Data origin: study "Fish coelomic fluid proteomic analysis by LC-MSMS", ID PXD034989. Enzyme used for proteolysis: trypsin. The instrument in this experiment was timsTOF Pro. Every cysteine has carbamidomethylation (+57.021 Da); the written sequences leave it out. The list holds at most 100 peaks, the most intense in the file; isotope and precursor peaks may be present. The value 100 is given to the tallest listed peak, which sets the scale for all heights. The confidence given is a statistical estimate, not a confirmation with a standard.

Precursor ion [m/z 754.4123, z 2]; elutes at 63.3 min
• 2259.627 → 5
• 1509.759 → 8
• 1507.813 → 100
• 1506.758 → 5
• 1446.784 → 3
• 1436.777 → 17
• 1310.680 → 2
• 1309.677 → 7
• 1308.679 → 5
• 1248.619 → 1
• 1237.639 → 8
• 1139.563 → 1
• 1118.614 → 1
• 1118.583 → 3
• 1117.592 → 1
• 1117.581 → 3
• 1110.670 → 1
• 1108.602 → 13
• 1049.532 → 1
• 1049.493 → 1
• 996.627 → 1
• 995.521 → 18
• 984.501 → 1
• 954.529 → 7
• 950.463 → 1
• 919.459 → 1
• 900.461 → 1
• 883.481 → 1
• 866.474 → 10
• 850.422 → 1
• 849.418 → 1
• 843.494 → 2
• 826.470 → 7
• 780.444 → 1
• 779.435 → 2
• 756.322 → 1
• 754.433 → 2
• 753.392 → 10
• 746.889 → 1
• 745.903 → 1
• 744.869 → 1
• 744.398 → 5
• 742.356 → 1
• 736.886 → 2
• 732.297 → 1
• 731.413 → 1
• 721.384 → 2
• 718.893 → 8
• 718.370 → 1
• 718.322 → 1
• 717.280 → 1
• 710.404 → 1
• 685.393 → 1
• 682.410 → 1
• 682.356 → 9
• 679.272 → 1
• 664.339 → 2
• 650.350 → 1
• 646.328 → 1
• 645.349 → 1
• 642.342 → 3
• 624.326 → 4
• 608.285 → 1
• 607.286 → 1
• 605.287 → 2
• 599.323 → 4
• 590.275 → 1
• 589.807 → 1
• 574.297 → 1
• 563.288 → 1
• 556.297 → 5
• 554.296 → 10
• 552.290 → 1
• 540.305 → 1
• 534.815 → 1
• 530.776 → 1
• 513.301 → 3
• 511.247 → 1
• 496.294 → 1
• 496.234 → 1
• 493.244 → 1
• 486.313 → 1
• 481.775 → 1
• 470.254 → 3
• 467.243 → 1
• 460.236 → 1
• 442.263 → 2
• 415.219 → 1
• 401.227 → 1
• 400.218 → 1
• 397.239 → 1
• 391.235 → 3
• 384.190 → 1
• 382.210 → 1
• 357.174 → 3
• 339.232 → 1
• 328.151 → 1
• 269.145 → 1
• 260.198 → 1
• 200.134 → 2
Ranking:
#1 AKAELELAQYMLK 99%
Modifications: none
Monoisotopic mass: 1506.8116 Da
Error: -1.0 ppm
Source protein: Complement component C8 beta chain (LOC116045616, A0A8D0AA01)
Observed mass: 1506.810 Da
Order taken from the database: L7-A8, L12-K13
Ion assignments:
m/z 260.198: y2
m/z 382.210: b4-18
m/z 391.235: y3
m/z 400.218: b4
m/z 442.263: internal KAEL
m/z 513.301: b5
m/z 554.296: y4
m/z 624.326: b6-18
m/z 642.342: b6
m/z 646.328: y11-17(2+)
m/z 682.356: y5
m/z 718.893: y12(2+)
m/z 745.903: precursor-17(2+)
m/z 826.470: b8
m/z 866.474: y7
m/z 954.529: b9
m/z 995.521: y8
m/z 1108.602: y9
m/z 1117.592: b10
m/z 1237.639: y10
m/z 1248.619: b11
m/z 1308.679: y11
m/z 1309.677: y11 13C
m/z 1310.680: y11 13C2
m/z 1436.777: y12
m/z 1507.813: precursor